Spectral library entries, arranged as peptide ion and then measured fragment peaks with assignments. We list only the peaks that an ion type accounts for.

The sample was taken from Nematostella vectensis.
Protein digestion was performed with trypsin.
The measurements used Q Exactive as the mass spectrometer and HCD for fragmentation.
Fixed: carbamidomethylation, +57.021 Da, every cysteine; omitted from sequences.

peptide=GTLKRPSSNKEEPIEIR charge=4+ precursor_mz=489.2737
158.092	6 = y1-17
159.076	8 = b2
175.119	22 = y1
183.149	21 = int(PI-28)
211.144	6 = int(PI)
254.150	5 = b3-18
288.203	52 = y2
314.195	43 = y5^2
399.235	7 = y3-18
400.222	7 = b11^3
417.246	54 = y3
443.237	13 = y7^2
462.257	8 = b9-18^2
462.750	5 = b9-17^2
471.261	14 = b9^2
475.589	13 = b13^3
484.771	27 = precursor-18^4
485.021	27 = precursor-17^4
498.282	9 = y8-18^2
526.304	7 = b10-18^2
526.797	6 = b10-17^2
530.330	33 = y4
535.312	10 = b10^2
561.644	11 = y14^3
590.826	25 = b11-18^2
599.339	10 = y15^3
599.674	16 = y15^3 iso1
599.825	9 = b11^2
627.382	100 = y5
655.347	7 = b12-18^2
655.843	9 = b12-17^2
664.352	19 = b12^2
738.414	8 = y6-18
756.426	15 = y6
885.464	7 = y7
Est. probability: 99%

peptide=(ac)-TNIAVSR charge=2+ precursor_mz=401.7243
72.081	31 = immonium V
74.061	9 = immonium T
86.097	100 = immonium L/I
87.056	11 = immonium N
112.087	4 = immonium R-17
116.071	6 = a1
144.066	4 = b1
158.093	4 = y1-17
175.119	22 = y1
240.098	17 = b2-18
258.109	6 = b2
262.151	5 = y2
343.199	4 = a3
361.219	11 = y3
432.256	32 = y4
545.341	7 = y5
Est. probability: 99%

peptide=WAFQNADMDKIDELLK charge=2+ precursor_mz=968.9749
147.113	40 = y1
159.091	43 = immonium W
230.129	38 = a2
258.123	100 = b2
260.197	39 = y2
276.133	32 = int(FQ)
301.115	6 = int(NAD)
358.161	14 = int(IDE)
373.279	23 = y3
390.177	12 = int(FQN)
405.194	30 = b3
502.325	32 = y4
533.247	18 = b4
617.351	27 = y5
702.853	12 = y12^2
718.326	15 = b6
730.442	17 = y6
757.879	10 = y13-18^2
758.376	27 = y13-17^2
766.885	21 = y13^2
782.840	10 = b13^2
833.365	10 = b7
840.417	83 = y14^2
858.533	25 = y7
875.936	22 = y15^2
959.983	10 = precursor-18^2
960.458	44 = precursor-17^2
973.549	14 = y8
1104.594	25 = y9
1219.621	37 = y10
1290.660	29 = y11
1387.678	10 = y12-17
1404.706	58 = y12
1435.653	12 = b12
1515.749	17 = y13-17
1532.768	9 = y13
1533.772	9 = y13 iso1
1679.836	13 = y14
Est. probability: 99%

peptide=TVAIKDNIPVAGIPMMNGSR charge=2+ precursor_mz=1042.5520
173.129	5 = a2
175.120	2 = y1
201.123	13 = b2
242.185	2 = int(IK)
272.160	25 = b3
357.249	5 = a4
385.245	6 = b4
428.254	2 = int(AIKD)
433.218	2 = y4
471.256	10 = int(IKDN)
610.355	2 = b6-18
628.370	3 = b6
725.376	2 = b7-17
742.410	7 = b7
792.347	28 = y7
827.498	5 = a8
838.475	3 = b8-17
850.431	5 = y16^2
855.492	22 = b8
942.491	5 = y18^2
962.452	10 = y9
1033.501	7 = y10
1034.049	3 = precursor-17^2
1229.613	100 = y12
1292.760	3 = b13
1342.704	3 = y13
1456.735	8 = y14
1571.772	16 = y15
1699.838	4 = y16
Est. probability: 99%

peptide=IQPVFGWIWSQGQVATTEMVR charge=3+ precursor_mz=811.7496
175.119	36 = y1
225.123	15 = b2-17
242.150	61 = b2
587.294	32 = int(PVFGW)
635.317	14 = y5
700.378	13 = int(PVFGWI)
736.365	45 = y6
807.401	100 = y7
828.443	13 = b7
906.465	56 = y8
1034.523	29 = y9
1091.545	48 = y10
1306.636	25 = y12
1492.729	25 = y13
Est. probability: 99%